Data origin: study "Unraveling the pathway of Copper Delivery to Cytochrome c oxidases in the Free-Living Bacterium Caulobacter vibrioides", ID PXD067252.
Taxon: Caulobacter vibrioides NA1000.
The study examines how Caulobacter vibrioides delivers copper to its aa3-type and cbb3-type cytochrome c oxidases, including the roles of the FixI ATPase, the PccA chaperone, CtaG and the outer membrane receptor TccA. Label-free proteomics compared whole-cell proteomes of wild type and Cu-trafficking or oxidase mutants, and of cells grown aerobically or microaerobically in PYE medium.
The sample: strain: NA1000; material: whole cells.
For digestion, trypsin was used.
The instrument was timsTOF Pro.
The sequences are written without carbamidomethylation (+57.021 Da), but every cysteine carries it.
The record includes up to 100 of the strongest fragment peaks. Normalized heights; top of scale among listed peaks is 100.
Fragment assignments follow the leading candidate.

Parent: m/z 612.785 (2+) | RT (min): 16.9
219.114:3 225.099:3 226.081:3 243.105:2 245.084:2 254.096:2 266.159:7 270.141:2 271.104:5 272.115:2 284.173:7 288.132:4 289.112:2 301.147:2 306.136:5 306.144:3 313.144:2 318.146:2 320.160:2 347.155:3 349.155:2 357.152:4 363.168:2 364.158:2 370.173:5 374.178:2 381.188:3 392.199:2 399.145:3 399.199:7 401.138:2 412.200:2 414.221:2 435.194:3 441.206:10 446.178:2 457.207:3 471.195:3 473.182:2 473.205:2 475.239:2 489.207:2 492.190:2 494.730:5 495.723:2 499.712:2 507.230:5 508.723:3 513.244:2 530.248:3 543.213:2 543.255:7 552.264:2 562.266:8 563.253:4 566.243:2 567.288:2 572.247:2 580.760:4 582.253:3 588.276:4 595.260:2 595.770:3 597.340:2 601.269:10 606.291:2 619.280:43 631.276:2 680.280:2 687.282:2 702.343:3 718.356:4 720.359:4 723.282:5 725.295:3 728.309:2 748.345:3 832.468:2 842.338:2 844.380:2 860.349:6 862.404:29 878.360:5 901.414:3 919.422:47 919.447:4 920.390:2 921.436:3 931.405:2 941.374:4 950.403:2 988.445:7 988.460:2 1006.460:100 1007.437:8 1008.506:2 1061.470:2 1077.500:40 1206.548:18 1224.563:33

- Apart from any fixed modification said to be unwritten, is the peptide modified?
  No, none to report.

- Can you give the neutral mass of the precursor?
  1223.555 Da, where the mass equals 2 times (m/z − 1.00728).

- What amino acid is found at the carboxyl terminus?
  K (lysine).

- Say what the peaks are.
  219.114: b2, 284.173: y2, 288.132: b3-H2O, 306.144: b3, 320.160: internal VGY, 363.168: b4, 381.188: y3-H2O, 399.199: y3, 473.182: internal GYDH, 489.207: b6-H2O, 494.730: y10-H2O++, 507.230: b6, 530.248: y11-H2O++, 562.266: y4, 588.276: b7-H2O, 601.269: y5-H2O, 606.291: b7, 619.280: y5, 718.356: y6, 862.404: y8, 901.414: y9-H2O, 919.422: y9, 988.445: y10-H2O, 1006.460: y10, 1077.500: y11, 1224.563: prec

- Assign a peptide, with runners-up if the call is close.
  FASGGSVGYDHK [very strong, 99%]

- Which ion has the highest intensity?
  What appears at m/z 1006.460 is y10, namely the last 10 residues (SGGSVGYDHK), charge 1+.

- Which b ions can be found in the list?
  b2, b3, b4, b6 and b7.

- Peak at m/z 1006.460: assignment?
  m/z 1006.460 is assigned as y10, that is, the last 10 residues (SGGSVGYDHK), charge 1+.

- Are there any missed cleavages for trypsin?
  Zero missed sites.